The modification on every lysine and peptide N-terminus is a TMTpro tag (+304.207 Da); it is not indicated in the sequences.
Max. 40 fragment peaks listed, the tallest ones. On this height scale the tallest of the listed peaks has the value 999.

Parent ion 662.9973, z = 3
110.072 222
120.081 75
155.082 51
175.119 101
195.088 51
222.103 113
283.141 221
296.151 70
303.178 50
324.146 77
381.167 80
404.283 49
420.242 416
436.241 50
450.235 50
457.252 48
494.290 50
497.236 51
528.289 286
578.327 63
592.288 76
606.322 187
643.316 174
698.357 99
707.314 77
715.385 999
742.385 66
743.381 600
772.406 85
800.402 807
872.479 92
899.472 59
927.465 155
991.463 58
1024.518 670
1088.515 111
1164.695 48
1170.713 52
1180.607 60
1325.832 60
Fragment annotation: 175.119 y1 +R | 303.178 y3 +AG | 592.288 y6 +AAM(ox) | 707.314 y7 +D | 991.463 y10 +GQV | 1088.515 y11 +P | 420.242 b1 +D | 606.322 b2 +W | 743.381 b3 +H | 800.402 b4 +G | 899.472 b5 +V | 450.235 b5++ | 698.357 b10++ | 457.252 y5-CH4SO | 528.289 y6-CH4SO | 643.316 y7-CH4SO | 742.385 y8-CH4SO | 927.465 y10-CH4SO | 1024.518 y11-CH4SO | 1180.607 y13-CH4SO | 578.327 a2 | 715.385 a3 | 772.406 a4 | 155.082 int PG | 195.088 int HG | 283.141 int PGQ | 296.151 int WH-CO | 324.146 int WH | 381.167 int WHG | 497.236 int PGQVD | 110.072 imm. H
Candidate peptides:
1. DWHGVPGQVDAAM(ox)AGR [secure]
PTMs: oxidation on M13 | Mass error: -0.1 ppm | Share of listed intensity explained: 91% | Bond coverage: 10 of 15 | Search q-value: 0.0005 | Source protein: Vitronectin (VTN, P04004) | Position in protein: 338-353 | Protein's organism: Homo sapiens | Observed mass: 1985.970 Da | Stretches of unproven order: G7-V9, A11-M13, A14-G15

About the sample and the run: This sample is of Homo sapiens origin. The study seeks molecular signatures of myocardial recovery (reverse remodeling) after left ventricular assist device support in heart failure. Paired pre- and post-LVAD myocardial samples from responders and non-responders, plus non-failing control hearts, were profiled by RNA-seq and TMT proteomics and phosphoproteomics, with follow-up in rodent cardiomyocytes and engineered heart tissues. Protein digestion was performed with trypsin. The measurements were made on Q Exactive HF-X. The software merged each recognised isotope cluster into one peak at charge 1.